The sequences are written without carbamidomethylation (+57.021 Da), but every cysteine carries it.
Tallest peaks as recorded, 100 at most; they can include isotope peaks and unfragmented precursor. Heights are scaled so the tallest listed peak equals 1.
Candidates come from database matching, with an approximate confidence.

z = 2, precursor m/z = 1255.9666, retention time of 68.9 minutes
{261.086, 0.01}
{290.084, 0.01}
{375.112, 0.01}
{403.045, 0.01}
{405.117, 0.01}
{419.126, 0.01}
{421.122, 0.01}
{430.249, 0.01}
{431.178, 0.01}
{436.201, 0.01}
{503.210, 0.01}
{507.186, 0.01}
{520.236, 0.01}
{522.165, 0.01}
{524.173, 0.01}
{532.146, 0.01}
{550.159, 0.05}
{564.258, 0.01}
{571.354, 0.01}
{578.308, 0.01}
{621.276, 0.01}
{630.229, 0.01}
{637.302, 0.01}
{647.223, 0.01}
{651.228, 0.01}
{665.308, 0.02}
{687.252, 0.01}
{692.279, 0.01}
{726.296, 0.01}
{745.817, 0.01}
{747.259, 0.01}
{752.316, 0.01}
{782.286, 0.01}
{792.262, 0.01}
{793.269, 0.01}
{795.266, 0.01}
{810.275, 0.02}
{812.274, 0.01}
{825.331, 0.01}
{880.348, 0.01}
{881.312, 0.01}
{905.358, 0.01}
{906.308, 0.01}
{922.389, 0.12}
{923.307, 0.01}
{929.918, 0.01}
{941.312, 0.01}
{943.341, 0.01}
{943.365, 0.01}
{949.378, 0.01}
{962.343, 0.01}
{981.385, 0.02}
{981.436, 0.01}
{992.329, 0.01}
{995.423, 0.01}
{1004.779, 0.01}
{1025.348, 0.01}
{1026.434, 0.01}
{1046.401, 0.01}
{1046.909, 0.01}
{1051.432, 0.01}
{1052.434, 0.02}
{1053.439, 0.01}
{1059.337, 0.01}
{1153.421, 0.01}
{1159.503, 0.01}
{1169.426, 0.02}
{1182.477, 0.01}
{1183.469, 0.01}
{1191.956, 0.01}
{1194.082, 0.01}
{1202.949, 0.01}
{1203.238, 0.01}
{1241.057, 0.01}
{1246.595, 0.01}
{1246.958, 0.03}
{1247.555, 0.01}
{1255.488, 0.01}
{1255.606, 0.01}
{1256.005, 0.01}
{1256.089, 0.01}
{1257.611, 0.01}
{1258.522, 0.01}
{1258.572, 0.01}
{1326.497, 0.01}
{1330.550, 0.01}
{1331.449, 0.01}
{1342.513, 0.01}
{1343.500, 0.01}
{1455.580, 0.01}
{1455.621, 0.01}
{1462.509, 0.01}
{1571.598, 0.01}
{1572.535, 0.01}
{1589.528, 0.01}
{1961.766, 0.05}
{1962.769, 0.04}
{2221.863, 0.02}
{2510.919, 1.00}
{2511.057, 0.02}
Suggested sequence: ECMEPYMDLCMEPCTQDSSK
P(correct): 0.90
Competing matches: none
Modifications: only the fixed ones
Monoisotopic mass: 2509.9238 Da
Precursor error: -2.1 ppm
Intensity explained: 82%
Order taken from the database: E1-C2, P5-Y6, D17-K20
Annotation: {"436.201": "y4", "564.258": "y5", "665.308": "y6", "825.331": "y7", "922.389": "y8", "1051.432": "y9", "1182.477": "y10", "1342.513": "y11", "1455.580": "y12", "1961.766": "y16", "981.385": "y16++", "2221.863": "y18", "421.122": "b3", "550.159": "b4", "810.275": "b6", "941.312": "b7", "1169.426": "b9", "1589.528": "b12", "905.358": "y8-NH3", "532.146": "b4-H2O", "792.262": "b6-H2O", "923.307": "b7-H2O", "522.165": "a4", "782.286": "a6", "1246.958": "precursor-H2O++", "2510.919": "precursor", "507.186": "int PYMD", "793.269": "b6-H2O isotope", "1052.434": "y9 isotope", "1053.439": "y9 2nd isotope", "1962.769": "y16 isotope"}

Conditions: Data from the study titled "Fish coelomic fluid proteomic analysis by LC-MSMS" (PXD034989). The proteins underwent trypsin digestion. MS used: timsTOF Pro.